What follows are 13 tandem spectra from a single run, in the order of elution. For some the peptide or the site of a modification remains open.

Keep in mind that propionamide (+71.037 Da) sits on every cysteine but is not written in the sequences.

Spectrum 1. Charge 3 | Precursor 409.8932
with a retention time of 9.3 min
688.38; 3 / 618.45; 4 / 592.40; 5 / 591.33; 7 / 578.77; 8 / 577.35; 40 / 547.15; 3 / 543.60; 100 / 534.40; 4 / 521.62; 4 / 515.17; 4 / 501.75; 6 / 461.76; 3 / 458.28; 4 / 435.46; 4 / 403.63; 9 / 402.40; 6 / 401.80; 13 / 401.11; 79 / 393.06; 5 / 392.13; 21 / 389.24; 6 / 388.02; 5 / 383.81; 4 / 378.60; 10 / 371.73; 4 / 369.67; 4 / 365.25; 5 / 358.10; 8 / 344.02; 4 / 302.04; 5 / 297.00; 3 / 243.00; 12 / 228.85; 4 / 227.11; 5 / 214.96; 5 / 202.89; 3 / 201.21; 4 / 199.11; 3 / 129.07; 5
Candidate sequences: {"AAGIDKASGVPNK": 0.99}
Explained intensity: 52%; Residues whose order the peaks leave open: G3-I4, K6-K13
Ions assigned:
m/z 243.00: y2-H2O
m/z 392.13: y8-H2O²⁺ or y8-NH3²⁺
m/z 401.11: y8²⁺
m/z 458.28: y9²⁺
m/z 543.60: y11²⁺
m/z 578.77: y12²⁺

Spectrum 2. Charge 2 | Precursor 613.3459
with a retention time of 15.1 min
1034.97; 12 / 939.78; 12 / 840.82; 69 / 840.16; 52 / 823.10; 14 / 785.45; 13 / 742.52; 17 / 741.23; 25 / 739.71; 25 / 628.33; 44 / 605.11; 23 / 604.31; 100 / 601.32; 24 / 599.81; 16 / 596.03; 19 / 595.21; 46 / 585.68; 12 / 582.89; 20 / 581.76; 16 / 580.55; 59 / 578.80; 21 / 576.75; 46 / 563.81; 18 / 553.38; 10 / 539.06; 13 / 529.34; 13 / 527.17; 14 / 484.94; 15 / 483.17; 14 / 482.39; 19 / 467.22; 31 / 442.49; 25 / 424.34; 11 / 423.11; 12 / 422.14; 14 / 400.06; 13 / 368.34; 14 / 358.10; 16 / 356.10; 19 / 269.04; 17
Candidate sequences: {"AGTGVVIVSHSAK": 0.99}
Explained intensity: 31%; Residues whose order the peaks leave open: A1-V5, S9-K13
Ions assigned:
m/z 269.04: b4-H2O
m/z 358.10: a5
m/z 467.22: b6-H2O
m/z 529.34: y5
m/z 604.31: parent-H2O²⁺
m/z 628.33: y6
m/z 741.23: y7
m/z 840.16: y8

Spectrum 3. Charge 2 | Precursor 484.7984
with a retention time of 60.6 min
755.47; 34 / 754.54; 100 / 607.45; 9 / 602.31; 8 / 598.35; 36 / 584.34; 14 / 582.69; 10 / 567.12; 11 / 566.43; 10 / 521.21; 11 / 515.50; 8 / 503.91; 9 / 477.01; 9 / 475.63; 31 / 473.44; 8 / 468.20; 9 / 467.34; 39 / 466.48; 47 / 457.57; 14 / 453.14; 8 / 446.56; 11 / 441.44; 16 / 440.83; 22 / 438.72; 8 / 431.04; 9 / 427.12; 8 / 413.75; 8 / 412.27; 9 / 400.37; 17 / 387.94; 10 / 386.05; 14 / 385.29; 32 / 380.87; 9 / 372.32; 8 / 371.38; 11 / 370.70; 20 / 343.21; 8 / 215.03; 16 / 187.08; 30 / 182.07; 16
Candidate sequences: {"TLGVNVPIR": 0.90}
Explained intensity: 46%; Residues whose order the peaks leave open: T1-L2, G3-V4, N5-V6, P7-R9
Ions assigned:
m/z 187.08: a2
m/z 215.03: b2
m/z 343.21: a4
m/z 371.38: b4
m/z 385.29: y3
m/z 475.63: parent-H2O²⁺
m/z 566.43: b6-H2O
m/z 584.34: b6
m/z 598.35: y5
m/z 754.54: y7
m/z 755.47: y7 iso1

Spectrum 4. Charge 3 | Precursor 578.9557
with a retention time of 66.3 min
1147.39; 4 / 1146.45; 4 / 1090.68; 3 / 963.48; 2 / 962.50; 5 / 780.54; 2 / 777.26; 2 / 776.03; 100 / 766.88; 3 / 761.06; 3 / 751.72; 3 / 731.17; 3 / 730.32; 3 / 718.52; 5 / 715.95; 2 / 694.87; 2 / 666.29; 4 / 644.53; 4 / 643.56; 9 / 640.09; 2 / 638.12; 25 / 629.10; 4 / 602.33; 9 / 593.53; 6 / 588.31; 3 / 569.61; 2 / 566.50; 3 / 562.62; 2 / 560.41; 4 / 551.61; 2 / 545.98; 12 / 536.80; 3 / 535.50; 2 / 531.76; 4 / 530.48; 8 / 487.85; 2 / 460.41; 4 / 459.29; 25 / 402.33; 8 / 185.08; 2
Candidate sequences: {"AIDDMVADGTAAEISKK": 0.90}
Explained intensity: 45%; Residues whose order the peaks leave open: A1-I2, D4-V6, A7-A12, E13-K17
Ions assigned:
m/z 185.08: b2
m/z 530.48: b11²⁺ or b16³⁺
m/z 545.98: y11²⁺
m/z 566.50: b12²⁺
m/z 718.52: y14²⁺
m/z 776.03: y15²⁺
m/z 1090.68: y11

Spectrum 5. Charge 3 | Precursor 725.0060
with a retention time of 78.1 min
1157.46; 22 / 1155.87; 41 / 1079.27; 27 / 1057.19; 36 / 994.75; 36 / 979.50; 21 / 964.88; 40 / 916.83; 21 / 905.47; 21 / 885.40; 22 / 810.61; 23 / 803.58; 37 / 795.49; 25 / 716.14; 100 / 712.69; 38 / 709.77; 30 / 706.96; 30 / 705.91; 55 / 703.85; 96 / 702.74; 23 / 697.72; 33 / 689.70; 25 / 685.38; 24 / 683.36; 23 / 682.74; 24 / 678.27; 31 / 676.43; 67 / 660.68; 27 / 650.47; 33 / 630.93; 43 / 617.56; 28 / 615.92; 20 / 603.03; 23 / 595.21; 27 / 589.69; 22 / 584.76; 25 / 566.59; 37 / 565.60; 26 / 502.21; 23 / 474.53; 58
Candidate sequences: {"TGMFTETTPIQPNSPYSSSK": 0.60}
Ions assigned:
m/z 595.21: b11-H2O²⁺ or y11-H2O²⁺
m/z 703.85: y13²⁺
m/z 709.77: b13²⁺

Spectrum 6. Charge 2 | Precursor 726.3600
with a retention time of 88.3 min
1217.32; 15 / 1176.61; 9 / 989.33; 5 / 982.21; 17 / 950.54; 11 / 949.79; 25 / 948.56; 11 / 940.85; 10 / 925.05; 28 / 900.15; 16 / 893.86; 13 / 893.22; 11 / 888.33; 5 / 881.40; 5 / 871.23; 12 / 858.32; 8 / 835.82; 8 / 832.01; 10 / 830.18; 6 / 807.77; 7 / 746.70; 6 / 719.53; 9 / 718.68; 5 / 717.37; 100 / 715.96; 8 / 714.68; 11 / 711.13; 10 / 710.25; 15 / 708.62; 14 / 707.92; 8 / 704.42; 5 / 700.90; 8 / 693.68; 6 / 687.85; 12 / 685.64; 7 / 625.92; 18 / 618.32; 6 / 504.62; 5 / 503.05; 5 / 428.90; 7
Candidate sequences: {"QFDLNDPYQIAK": 0.90}
Explained intensity: 29%; Residues whose order the peaks leave open: Q1-F2, D3-L4, Y8-K12
Ions assigned:
m/z 618.32: b5
m/z 717.37: parent-H2O²⁺
m/z 719.53: y6
m/z 830.18: b7
m/z 948.56: y8
m/z 1176.61: y10

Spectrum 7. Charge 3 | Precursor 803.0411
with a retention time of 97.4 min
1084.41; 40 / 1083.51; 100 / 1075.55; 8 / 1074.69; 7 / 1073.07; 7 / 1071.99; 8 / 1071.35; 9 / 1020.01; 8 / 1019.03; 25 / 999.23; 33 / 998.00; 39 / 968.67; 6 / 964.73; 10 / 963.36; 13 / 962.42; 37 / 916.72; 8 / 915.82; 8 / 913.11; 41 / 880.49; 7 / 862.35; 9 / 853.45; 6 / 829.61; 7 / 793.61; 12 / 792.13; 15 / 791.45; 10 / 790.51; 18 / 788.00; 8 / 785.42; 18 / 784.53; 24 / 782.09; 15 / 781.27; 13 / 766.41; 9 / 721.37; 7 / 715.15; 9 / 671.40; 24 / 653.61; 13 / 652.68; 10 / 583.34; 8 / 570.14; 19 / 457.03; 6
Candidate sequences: {"LQEIVTDETGYSPELEGMMHK": 0.90}
Explained intensity: 39%; Residues whose order the peaks leave open: L1-Q2, D7-S12, P13-E14, L15-K21
Ions assigned:
m/z 583.34: b5
m/z 782.09: b14²⁺
m/z 829.61: b15-H2O²⁺
m/z 853.45: y15-H2O²⁺
m/z 862.35: y15²⁺
m/z 913.11: y16²⁺
m/z 962.42: y17²⁺
m/z 1019.03: y18²⁺
m/z 1071.35: y9
m/z 1074.69: y19-H2O²⁺
m/z 1083.51: y19²⁺

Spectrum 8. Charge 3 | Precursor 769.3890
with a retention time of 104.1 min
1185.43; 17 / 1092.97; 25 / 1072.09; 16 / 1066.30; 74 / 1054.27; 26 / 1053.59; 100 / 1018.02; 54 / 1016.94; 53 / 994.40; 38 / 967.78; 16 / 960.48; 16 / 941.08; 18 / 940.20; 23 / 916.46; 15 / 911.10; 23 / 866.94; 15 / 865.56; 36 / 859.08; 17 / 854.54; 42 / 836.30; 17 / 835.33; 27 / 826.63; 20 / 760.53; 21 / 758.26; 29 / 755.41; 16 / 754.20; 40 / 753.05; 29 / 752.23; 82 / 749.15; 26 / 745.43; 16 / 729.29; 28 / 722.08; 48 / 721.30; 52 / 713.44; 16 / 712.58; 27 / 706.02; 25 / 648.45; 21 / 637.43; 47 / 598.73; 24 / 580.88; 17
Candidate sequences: {"TVADVLNDKDIQEIDYEAVR": 0.99}
Explained intensity: 58%; Residues whose order the peaks leave open: T1-V2, N7-Q12, Y16-A18
Ions assigned:
m/z 637.43: y5
m/z 712.58: b13-H2O²⁺
m/z 721.30: b13²⁺
m/z 752.23: y6
m/z 753.05: y6 iso1
m/z 826.63: b15-H2O²⁺
m/z 835.33: b15²⁺
m/z 854.54: y14²⁺
m/z 865.56: y7
m/z 911.10: y15²⁺
m/z 960.48: y16²⁺
m/z 994.40: y8
m/z 1016.94: b18²⁺
m/z 1018.02: y17²⁺
m/z 1053.59: y18²⁺
m/z 1066.30: b19²⁺

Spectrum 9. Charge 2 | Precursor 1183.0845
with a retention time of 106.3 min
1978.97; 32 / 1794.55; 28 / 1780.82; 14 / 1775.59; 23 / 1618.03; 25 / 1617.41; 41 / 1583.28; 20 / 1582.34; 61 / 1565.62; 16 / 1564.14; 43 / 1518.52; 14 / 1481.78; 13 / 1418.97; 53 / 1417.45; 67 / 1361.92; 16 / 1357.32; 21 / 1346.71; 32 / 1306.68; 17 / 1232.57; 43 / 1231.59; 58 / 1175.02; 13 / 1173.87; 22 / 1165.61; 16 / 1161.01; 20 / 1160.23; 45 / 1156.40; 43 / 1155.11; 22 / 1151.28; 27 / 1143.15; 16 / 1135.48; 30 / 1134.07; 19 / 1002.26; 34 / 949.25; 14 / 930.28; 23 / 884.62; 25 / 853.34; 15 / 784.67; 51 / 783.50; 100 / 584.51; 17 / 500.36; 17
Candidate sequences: {"LLDENYTVADAM[Oxidation]ETPDAILVR": 0.99}
Explained intensity: 51%; Residues whose order the peaks leave open: L1-N5, T7-V8, M12-E13, P15-D16, L19-R21
Ions assigned:
m/z 500.36: y4
m/z 783.50: y7
m/z 784.67: y7 iso1
m/z 884.62: y8
m/z 930.28: b8-H2O
m/z 1160.23: y10
m/z 1173.87: parent-H2O²⁺
m/z 1231.59: y11
m/z 1232.57: y11 iso1
m/z 1346.71: y12
m/z 1417.45: y13
m/z 1481.78: b13
m/z 1565.62: b14-NH3
m/z 1618.03: y15
m/z 1780.82: y16
m/z 1794.55: b16
m/z 1978.97: b18

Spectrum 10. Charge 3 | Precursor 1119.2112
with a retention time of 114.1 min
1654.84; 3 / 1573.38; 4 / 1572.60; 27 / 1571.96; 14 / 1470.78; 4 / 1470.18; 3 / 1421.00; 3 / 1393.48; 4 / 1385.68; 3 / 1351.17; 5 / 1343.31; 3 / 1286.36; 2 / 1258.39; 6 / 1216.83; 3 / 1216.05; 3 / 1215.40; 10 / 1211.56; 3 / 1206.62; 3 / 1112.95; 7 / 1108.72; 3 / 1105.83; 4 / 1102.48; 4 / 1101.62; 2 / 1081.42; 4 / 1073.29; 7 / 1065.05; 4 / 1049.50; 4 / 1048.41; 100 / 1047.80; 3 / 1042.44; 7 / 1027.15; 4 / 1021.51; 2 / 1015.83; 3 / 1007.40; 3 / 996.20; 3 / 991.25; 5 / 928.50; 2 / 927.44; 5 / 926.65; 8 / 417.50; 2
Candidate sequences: {"NVPM[Oxidation]NVGGGPLYGHSALGEDYVWPELAVNGAR": 0.90}
Explained intensity: 55%; Residues whose order the peaks leave open: P3-V6, G9-Y21, V22-W23, P24-A27, N29-R32
Ions assigned:
m/z 417.50: y4
m/z 926.65: y9
m/z 1048.41: y30³⁺
m/z 1073.29: b21²⁺
m/z 1081.42: y31³⁺
m/z 1206.62: b23-H2O²⁺
m/z 1211.56: y11
m/z 1215.40: b23²⁺ or b12
m/z 1286.36: y24²⁺
m/z 1343.31: y26²⁺
m/z 1421.00: b27²⁺
m/z 1571.96: y30²⁺

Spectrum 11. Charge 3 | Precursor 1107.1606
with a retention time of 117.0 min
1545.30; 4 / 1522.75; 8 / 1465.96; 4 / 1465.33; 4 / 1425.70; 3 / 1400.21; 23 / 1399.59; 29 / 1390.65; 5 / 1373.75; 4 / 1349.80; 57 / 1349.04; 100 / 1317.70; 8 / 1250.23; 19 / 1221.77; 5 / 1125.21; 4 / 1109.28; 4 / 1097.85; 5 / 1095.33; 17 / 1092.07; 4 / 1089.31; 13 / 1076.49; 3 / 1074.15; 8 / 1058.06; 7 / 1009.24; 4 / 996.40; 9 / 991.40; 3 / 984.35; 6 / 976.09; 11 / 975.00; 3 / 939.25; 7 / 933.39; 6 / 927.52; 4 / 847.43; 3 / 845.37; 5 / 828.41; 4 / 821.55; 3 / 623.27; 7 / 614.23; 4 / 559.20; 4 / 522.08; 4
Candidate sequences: {"EFGGMTPTGMTFGELASMTGGGVQTPGFM[Oxidation]GHGR": 0.75, "EFGGMTPTGMTFGELASM[Oxidation]TGGGVQTPGFMGHGR": 0.15}
Positional isomers that this scan does not fully resolve.
Ions assigned (top candidate):
m/z 522.08: b5
m/z 623.27: b6
m/z 939.25: y19²⁺
m/z 991.40: b10-H2O
m/z 996.40: y30³⁺
m/z 1109.28: b23²⁺
m/z 1221.77: y24²⁺
m/z 1250.23: y25²⁺
m/z 1349.04: y27²⁺
m/z 1373.75: y14
m/z 1390.65: y28-H2O²⁺
m/z 1399.59: y28²⁺
m/z 1425.70: b14-H2O
m/z 1465.33: y29²⁺

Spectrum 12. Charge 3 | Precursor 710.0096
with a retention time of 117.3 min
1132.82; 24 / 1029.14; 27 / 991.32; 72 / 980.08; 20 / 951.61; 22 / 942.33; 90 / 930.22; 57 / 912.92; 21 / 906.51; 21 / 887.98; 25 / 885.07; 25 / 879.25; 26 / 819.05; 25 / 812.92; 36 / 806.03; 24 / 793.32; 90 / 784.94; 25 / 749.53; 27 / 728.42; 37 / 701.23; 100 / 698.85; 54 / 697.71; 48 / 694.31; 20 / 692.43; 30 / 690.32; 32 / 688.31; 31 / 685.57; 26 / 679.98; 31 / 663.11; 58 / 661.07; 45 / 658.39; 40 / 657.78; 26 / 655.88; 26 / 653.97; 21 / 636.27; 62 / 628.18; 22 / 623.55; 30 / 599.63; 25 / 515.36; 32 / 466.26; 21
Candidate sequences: {"LINDPYDVVEEM[Oxidation]VEGYVK": 0.90}
Explained intensity: 19%; Residues whose order the peaks leave open: N3-V8, E10-M12, V13-E14, G15-Y16
Ions assigned:
m/z 466.26: y4
m/z 515.36: b9²⁺
m/z 599.63: y10²⁺
m/z 694.31: y6
m/z 942.33: b16²⁺
m/z 951.61: y16²⁺
m/z 991.32: b17²⁺

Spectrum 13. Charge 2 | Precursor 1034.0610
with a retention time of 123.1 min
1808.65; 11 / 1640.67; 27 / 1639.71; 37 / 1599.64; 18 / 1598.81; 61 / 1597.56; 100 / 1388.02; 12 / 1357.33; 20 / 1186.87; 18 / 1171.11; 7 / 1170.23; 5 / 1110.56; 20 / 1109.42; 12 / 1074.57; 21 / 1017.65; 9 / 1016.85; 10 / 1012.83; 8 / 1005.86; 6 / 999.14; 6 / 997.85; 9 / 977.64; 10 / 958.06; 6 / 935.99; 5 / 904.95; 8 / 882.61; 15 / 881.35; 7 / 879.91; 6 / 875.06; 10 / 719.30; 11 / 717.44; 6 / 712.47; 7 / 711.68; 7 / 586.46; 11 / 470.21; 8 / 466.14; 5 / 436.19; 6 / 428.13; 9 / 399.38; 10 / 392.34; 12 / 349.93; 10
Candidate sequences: {"GKIEPADAVIDEIMDPILK": 0.90}
Explained intensity: 35%; Residues whose order the peaks leave open: K2-E4, P5-V9, I10-D11, E12-D15, P16-K19
Ions assigned:
m/z 428.13: b4
m/z 470.21: y4
m/z 881.35: b9
m/z 1005.86: y18²⁺
m/z 1109.42: b11
m/z 1597.56: b15
m/z 1639.71: y15
m/z 1640.67: y15 iso1

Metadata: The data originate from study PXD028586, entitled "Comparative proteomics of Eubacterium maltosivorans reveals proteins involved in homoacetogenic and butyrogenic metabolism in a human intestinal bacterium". organism=Eubacterium maltosivorans. Digest: trypsin. Which instrument and fragmentation? LTQ Orbitrap and CID. Low-resolution MS/MS; allow 0.5 m/z on fragment masses.